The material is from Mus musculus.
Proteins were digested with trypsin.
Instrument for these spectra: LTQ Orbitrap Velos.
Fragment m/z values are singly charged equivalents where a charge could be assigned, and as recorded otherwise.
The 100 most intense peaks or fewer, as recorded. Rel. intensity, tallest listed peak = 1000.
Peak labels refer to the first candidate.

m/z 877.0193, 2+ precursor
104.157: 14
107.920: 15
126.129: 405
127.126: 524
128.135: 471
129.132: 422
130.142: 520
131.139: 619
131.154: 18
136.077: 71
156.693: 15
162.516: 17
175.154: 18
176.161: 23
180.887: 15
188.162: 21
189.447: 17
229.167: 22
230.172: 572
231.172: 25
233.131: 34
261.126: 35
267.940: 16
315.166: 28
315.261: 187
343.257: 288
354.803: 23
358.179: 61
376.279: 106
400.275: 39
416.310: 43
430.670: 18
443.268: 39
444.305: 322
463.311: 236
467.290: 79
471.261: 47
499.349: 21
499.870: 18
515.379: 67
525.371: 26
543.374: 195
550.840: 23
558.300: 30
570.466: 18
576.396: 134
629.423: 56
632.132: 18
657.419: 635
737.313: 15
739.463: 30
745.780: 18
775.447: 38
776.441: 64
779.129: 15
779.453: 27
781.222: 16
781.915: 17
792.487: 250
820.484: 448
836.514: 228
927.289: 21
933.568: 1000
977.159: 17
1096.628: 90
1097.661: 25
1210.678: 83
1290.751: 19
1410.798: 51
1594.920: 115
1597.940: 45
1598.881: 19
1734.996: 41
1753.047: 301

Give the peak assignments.
mz,ion
376.279,y1 +K(+229.16)
463.311,y2 +S
576.396,y3 +I
739.463,y4 +Y
836.514,y5 +P
933.568,y6 +P
467.290,y6++
1096.628,y7 +Y
1210.678,y8 +N
1410.798,y10 +TV
343.257,b1 +(+229.16)-I
444.305,b2 +T
543.374,b3 +V
657.419,b4 +N
820.484,b5 +Y
1290.751,b9
315.261,a1
416.310,a2
515.379,a3
629.423,a4
792.487,a5
1753.047,precursor
233.131,internal-YP-CO
261.126,internal-YP
315.166,internal-TVN
358.179,internal-YPP
471.261,internal-PPYI
558.300,internal-PPYIS
136.077,immonium Y
230.172,intact tag
126.129,reporter ion
127.126,reporter ion
128.135,reporter ion
129.132,reporter ion
130.142,reporter ion
131.139,reporter ion

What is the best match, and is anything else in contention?
(+229.16)-ITVNYPPYISK(+229.16)
How sure: secure, 99%
Close rivals: none

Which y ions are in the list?
y1, y2, y3, y4, y5, y6, y7, y8 and y10.

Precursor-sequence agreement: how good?
The error is +0.7 ppm, given a calculated m/z of 877.0187.